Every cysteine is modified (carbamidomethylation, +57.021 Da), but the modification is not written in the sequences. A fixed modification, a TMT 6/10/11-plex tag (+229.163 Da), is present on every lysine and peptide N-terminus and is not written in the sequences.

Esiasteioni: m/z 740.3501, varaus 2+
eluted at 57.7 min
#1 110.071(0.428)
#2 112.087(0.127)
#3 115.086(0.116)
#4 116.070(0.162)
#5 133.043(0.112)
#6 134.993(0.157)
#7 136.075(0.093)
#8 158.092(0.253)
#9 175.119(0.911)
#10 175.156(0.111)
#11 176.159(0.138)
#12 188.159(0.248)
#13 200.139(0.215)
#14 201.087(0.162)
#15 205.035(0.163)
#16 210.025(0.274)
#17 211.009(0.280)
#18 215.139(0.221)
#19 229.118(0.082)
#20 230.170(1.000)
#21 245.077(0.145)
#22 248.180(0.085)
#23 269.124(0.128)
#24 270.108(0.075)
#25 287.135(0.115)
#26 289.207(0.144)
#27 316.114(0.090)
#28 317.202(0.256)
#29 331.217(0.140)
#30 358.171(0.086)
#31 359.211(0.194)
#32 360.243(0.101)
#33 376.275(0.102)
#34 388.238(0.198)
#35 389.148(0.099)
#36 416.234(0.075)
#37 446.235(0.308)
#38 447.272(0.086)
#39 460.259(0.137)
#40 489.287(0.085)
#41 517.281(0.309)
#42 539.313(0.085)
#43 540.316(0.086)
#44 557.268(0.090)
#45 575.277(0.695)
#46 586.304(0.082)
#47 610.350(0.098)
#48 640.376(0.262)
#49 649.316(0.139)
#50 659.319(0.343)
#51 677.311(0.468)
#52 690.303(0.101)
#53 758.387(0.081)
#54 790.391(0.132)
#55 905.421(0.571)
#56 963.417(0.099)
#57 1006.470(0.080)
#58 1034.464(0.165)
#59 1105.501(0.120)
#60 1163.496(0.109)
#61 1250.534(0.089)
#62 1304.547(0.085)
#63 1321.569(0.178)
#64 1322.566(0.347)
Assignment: SAECIDEAAER
Match probability: 99%
Monoisotopic mass: 1478.6874 Da | Mass error: -1.2 ppm | Share of listed intensity explained: 58% | From protein: Xaa-Arg dipeptidase (PM20D2, Q8IYS1) | Organism: Homo sapiens | Observed mass: 1478.686 Da | Stretches of unproven order: A9-E10
Peaks accounted for:
112.087  imm R-NH3
133.043  imm C(cam)
158.092  y1-NH3
175.119  y1
201.087  internal AE
229.118  internal ID
230.170  cleaved tag
245.077  internal DE
287.135  y2-NH3
289.207  a1
316.114  internal DEA
317.202  b1
358.171  y3-NH3
360.243  a2
388.238  b2
389.148  internal CID
446.235  y4
489.287  a3
517.281  b3
557.268  y5-H2O
575.277  y5
649.316  a4
677.311  b4
690.303  y6
790.391  b5
905.421  b6
963.417  y8
1006.470  a7
1034.464  b7
1105.501  b8
1163.496  y10

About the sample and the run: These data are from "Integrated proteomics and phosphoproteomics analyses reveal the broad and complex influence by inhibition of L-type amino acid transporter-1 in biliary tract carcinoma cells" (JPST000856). The sample is from Homo sapiens. The sample: strain: KKU-213; material: biliary tract cancer cells; extract: whole proteome. Protein cleavage by trypsin. Instrument | Q Exactive.